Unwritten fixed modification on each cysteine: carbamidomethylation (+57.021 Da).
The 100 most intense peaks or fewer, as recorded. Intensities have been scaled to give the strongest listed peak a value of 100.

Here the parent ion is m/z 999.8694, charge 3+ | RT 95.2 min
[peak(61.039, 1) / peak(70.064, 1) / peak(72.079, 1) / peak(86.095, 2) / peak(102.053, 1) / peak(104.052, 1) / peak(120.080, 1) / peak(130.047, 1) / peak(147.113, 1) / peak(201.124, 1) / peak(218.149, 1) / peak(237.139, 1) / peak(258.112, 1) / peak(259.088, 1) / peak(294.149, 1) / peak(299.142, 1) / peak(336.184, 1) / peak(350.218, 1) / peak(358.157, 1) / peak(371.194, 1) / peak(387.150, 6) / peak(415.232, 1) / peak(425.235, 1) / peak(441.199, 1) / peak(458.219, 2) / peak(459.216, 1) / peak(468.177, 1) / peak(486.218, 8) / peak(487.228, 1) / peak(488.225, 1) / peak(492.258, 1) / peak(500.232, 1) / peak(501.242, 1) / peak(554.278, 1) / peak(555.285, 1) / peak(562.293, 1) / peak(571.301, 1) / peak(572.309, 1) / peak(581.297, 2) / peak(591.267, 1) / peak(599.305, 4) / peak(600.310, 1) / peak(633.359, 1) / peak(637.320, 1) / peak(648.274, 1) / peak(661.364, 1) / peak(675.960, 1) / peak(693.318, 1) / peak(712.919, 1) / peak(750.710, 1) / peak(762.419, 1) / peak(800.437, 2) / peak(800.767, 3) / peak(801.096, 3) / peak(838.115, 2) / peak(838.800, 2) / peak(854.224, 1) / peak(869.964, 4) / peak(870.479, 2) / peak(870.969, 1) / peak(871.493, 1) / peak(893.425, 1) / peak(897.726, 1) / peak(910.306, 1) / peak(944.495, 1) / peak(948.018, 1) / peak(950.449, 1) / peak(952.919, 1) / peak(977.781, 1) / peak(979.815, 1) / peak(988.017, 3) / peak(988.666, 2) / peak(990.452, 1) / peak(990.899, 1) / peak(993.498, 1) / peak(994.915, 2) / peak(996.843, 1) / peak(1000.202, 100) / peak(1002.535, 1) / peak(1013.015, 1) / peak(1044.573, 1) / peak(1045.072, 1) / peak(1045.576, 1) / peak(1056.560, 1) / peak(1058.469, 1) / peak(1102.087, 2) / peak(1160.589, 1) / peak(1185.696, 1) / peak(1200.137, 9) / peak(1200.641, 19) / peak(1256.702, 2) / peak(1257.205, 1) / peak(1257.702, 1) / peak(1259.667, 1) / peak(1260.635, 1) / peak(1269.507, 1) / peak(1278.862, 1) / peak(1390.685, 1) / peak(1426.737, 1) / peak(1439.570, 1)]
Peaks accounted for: 147.113 is y1; 218.149 is y2; 712.919 is y13 2+; 869.964 is y16 2+; 988.017 is y18 2+; 1044.573 is y19 2+; 1102.087 is y20 2+; 1200.137 is y22 2+; 1256.702 is y23 2+; 258.112 is b3; 387.150 is b4; 486.218 is b5; 599.305 is b6; 1160.589 is b11; 1259.667 is b12; 201.124 is y2-NH3; 1426.737 is y26-NH3 2+; 581.297 is b6-H2O; 350.218 is internal IHV; 562.293 is internal PVDIH; 661.364 is internal PVDIHV; 70.064 is immonium P; 72.079 is immonium V; 86.095 is immonium L/I; 102.053 is immonium E; 600.310 is b6 isotope; 1045.072 is y19 2+ isotope; 1045.576 is y19 2+ 2nd isotope; 1200.641 is y22 2+ isotope; 1257.205 is y23 2+ isotope; 1257.702 is y23 2+ 2nd isotope
Suggested sequence: GAEEVIPVDIHVPGCPPRPEALIYGIAK, probable
Error: +2.3 ppm
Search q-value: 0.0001
Protein match: NADH dehydrogenase (nuoB, I3R385)
Species: Haloferax mediterranei
Observed mass: 2996.586 Da

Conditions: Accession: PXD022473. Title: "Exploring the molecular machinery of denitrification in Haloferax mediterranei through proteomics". The sample under study is from Haloferax mediterranei ATCC 33500. Recorded for this sample: strain: R-4 (ATCC 33500); material: membrane fraction (detergent micelles); genotype: wild type; treatment: anaerobic with 50 mM nitrate (denitrifying); time: 6 days anaerobic incubation; medium: 20% salt water with 0.5% yeast extract; extract: Triton X-100 solubilised membrane proteins; method: reversed-phase peptide LC, positive ESI QTOF, Auto MS/MS. Proteolysis was carried out with trypsin. MS/MS fragmentation: CID.